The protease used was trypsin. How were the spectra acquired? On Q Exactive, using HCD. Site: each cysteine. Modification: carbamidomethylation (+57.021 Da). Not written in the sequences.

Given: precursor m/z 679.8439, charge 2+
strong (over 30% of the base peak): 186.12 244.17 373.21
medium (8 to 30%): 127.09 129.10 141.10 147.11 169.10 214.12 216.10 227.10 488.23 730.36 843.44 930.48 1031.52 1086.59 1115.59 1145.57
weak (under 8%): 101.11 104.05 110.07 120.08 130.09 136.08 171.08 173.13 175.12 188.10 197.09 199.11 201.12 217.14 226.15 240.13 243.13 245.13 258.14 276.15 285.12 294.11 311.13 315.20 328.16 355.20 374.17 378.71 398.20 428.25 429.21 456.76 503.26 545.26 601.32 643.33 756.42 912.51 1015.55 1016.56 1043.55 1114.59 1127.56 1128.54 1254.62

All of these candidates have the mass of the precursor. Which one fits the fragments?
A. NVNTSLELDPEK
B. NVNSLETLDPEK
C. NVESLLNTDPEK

The answer is A.

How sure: 99%
Peak identities: {"186.12": "a2", "373.21": "y3", "214.12": "b2", "1145.57": "y10", "147.11": "y1", "129.10": "y1-H2O", "930.48": "y8", "227.10": "int. PE", "488.23": "y4", "216.10": "int. NT", "730.36": "y6", "1031.52": "y9", "843.44": "y7", "601.32": "y5", "130.09": "y1-NH3", "1128.54": "y10-NH3", "328.16": "b3", "243.13": "int. LE", "201.12": "int. SL", "197.09": "b2-NH3", "188.10": "int. NT-CO", "276.15": "y2", "258.14": "y2-H2O", "355.20": "y3-H2O", "173.13": "int. SL-CO", "199.11": "int. PE-CO", "1127.56": "y10-H2O", "311.13": "b3-NH3", "429.21": "b4", "101.11": "imm. K"}